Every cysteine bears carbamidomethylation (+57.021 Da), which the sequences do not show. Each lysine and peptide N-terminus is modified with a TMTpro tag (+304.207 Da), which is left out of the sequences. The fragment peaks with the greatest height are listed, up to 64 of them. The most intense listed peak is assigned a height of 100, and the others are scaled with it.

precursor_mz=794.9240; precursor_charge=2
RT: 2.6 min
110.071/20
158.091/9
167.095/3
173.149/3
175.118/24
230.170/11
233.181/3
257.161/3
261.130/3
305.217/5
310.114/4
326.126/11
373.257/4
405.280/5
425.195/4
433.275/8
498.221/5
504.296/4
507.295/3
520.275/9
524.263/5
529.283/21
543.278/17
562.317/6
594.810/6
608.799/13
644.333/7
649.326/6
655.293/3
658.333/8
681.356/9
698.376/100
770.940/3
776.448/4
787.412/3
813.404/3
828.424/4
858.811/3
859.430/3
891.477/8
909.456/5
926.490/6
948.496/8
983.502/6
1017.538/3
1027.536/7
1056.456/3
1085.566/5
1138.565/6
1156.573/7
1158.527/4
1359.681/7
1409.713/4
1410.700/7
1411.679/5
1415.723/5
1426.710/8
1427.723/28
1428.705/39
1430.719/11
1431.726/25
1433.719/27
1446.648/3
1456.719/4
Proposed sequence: QETLDGHMVVR
Confidence: very strong
Modified residues: only the fixed ones; Formula: C61[13C]7H114N18[15N]2O21S; Theoretical neutral mass: 1587.8364 Da; Precursor error: -1.8 ppm; Backbone bonds with an ion: 10 of 10; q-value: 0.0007; Order taken from the database: none
Annotation:
110.071 H immonium
158.091 y(1)-NH3
175.118 y(1)
257.161 y(2)-NH3
305.217 intact tag
310.114 internal DGH
326.126 internal GHM
373.257 y(3)
405.280 a(1)
425.195 internal GHMV
433.275 b(1)
504.296 y(4)
543.278 b(7)^2+
562.317 b(2)
608.799 b(8)^2+
649.326 b(9)-H2O^2+
658.333 b(9)^2+
681.356 y(6)-NH3
698.376 y(6)
776.448 b(4)
813.404 y(7)
891.477 b(5)
909.456 y(8)-NH3
926.490 y(8)
948.496 b(6)
1027.536 y(9)
1085.566 b(7)
1138.565 y(10)-H2O
1156.573 y(10)

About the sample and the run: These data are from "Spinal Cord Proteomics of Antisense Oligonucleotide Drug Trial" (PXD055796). The sample under study is from Homo sapiens. Conditions of this sample: run type: fraction series; material: spinal cord tissue; extract: high-pH reversed-phase peptide fraction; fraction: 54. Digestion protease: trypsin. Instrument: Orbitrap Astral, HCD.